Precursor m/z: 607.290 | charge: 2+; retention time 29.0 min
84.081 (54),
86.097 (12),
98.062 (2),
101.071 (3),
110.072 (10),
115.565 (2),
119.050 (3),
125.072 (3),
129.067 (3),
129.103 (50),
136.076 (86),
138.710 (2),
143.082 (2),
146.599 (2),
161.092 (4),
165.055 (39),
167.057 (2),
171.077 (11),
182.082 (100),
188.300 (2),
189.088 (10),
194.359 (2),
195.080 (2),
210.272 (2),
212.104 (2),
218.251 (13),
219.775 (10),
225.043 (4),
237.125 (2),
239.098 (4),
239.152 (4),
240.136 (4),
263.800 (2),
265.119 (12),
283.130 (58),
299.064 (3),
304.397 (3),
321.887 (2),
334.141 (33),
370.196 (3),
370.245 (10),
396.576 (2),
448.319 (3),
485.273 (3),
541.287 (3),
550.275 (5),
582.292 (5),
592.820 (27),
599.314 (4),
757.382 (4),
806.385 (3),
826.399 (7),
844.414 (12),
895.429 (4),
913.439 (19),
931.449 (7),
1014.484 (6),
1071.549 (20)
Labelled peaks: {"182.08": "y1", "283.13": "y2", "370.25": "b3", "485.27": "b4", "599.31": "b5", "757.38": "b7", "844.41": "b8", "931.45": "b9", "265.12": "y2-H2O", "239.15": "b2-H2O", "240.14": "b2-NH3", "582.29": "b5-NH3", "370.20": "b7-H2O^2", "826.40": "b8-H2O", "913.44": "b9-H2O", "1014.48": "b10-H2O", "161.09": "internal-ST-CO", "171.08": "internal-ST-H2O", "189.09": "internal-ST", "84.08": "immonium K-NH3", "86.10": "immonium L/I", "101.07": "immonium Q", "136.08": "immonium Y"}
Hits:
1) KQIDNTGSSTY | firm
Molecular formula: C50H80N14O21; Calculated mass: 1212.5622 Da; Matched intensity: 61%; Bonds covered: 7 of 10; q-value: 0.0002; Protein match: Palmitoyltransferase ZDHHC18 (ZDHHC18, Q9NUE0); Position in protein: 163-173; Taxon: Homo sapiens

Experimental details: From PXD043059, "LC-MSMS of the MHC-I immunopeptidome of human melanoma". The analysed material came from Homo sapiens. Sample conditions: extract: MHC class I immunoprecipitated peptides. Digestion enzyme: none used. These spectra were measured on orbitrap.